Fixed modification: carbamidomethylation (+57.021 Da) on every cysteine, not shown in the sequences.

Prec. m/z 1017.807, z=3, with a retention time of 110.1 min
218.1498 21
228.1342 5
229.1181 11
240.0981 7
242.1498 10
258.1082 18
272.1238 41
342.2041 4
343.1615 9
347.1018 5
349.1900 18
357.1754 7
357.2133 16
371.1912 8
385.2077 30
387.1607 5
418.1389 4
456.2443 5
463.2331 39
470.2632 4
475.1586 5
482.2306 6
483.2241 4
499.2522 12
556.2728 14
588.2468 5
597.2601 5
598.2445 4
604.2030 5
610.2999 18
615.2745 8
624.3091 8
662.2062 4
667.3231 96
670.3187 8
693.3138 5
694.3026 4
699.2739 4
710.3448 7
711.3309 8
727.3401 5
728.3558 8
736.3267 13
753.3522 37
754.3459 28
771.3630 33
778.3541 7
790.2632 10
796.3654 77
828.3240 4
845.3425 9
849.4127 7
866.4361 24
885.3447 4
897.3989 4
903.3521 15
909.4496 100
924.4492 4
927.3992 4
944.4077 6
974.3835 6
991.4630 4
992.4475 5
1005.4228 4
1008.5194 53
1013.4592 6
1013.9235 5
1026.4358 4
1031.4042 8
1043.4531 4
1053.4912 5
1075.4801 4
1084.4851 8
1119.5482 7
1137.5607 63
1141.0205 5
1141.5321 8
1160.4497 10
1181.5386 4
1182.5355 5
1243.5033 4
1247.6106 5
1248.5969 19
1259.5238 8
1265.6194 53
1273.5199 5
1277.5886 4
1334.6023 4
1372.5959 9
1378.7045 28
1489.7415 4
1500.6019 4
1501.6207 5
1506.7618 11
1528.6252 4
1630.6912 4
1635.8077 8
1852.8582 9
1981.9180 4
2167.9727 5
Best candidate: (+43.01)-LDLNGNTLGEEGCEQLQEVLEGFNMAK
Probability: 99%
Mods: carbamylation on the N-terminus; Calculated mass: 3050.3961 Da; Backbone bonds with an ion: 21 of 26; Protein: Ran GTPase-activating protein 1 (RANGAP1, P46060); Taxon: Homo sapiens
Fragment annotation:
218.1498  y2
349.1900  y3
463.2331  y4
610.2999  y5
667.3231  y6
796.3654  y7
909.4496  y8
1008.5194  y9
1137.5607  y10
1265.6194  y11
1378.7045  y12
1506.7618  y13
1635.8077  y14
1852.8582  y16
2167.9727  y19
1084.4851  y19^2
1141.0205  y20^2
272.1238  b2
385.2077  b3
499.2522  b4
556.2728  b5
670.3187  b6
771.3630  b7
778.3541  y7-H2O
1119.5482  y10-H2O
1247.6106  y11-H2O
624.3091  y11-H2O^2
1489.7415  y13-NH3
1075.4801  y19-H2O^2
753.3522  b7-H2O
866.4361  b8-H2O
924.4492  b9-NH3
1053.4912  b10-NH3
1181.5386  b11-H2O
1182.5355  b11-NH3
1528.6252  b14-NH3
357.2133  a3
228.1342  internal LN
229.1181  internal DL
240.0981  internal EQ-H2O
242.1498  internal QL
258.1082  internal EQ
342.2041  internal EVL
343.1615  internal DLN
347.1018  internal EGC
357.1754  internal QEV
371.1912  internal EQL
387.1607  internal NGNT
418.1389  internal CEQ
470.2632  internal LQEV
475.1586  internal GCEQ
1141.5321  y20^2 isotope

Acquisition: The sample was taken from Homo sapiens. Proteolysis: trypsin. MS2 fragmentation method: HCD.